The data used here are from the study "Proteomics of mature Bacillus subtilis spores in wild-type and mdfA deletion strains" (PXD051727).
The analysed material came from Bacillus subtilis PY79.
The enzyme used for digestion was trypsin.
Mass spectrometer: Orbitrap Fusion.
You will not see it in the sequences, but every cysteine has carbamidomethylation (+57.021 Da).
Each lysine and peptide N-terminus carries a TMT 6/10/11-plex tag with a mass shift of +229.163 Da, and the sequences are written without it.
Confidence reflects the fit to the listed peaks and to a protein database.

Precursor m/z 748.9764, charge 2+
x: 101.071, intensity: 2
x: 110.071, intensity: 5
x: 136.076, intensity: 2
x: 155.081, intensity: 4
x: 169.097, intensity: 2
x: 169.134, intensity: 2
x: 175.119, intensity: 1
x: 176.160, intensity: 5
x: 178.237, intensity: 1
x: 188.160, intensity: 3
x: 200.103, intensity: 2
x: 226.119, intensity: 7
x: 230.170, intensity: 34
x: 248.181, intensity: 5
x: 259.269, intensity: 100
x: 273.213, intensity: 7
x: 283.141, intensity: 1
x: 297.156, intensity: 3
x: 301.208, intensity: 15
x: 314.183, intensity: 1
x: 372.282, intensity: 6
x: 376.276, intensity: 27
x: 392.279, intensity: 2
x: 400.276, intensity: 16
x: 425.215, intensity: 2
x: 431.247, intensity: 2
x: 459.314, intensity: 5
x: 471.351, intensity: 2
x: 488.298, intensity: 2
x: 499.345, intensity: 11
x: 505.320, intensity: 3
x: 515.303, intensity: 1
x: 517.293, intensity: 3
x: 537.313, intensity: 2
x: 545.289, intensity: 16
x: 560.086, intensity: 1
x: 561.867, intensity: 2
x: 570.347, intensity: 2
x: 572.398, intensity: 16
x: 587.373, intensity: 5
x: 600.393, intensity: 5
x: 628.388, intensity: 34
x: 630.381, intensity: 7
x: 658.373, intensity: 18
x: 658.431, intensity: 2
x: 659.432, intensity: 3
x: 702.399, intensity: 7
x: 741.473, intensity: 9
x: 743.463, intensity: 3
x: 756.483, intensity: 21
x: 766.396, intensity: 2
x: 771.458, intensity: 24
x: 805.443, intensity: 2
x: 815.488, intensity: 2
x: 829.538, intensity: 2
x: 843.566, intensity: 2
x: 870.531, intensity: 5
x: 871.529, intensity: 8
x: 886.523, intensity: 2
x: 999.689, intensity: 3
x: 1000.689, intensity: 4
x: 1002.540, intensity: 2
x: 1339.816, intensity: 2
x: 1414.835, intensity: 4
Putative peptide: AVVEIPSPVK, probability 99%
Modifications: only the fixed ones
Molecular formula: C64[13C]8H123N13[15N]2O18
Calculated monoisotopic mass: 1495.9380 Da
Precursor error: +0.2 ppm
Measured neutral mass: 1495.938 Da
What each peak is:
  230.170 cleaved tag
  273.213 a1
  301.208 b1
  372.282 a2
  376.276 y1
  400.276 b2
  471.351 a3
  499.345 b3
  572.398 y3
  600.393 a4
  628.388 b4
  659.432 y4
  741.473 b5
  756.483 y5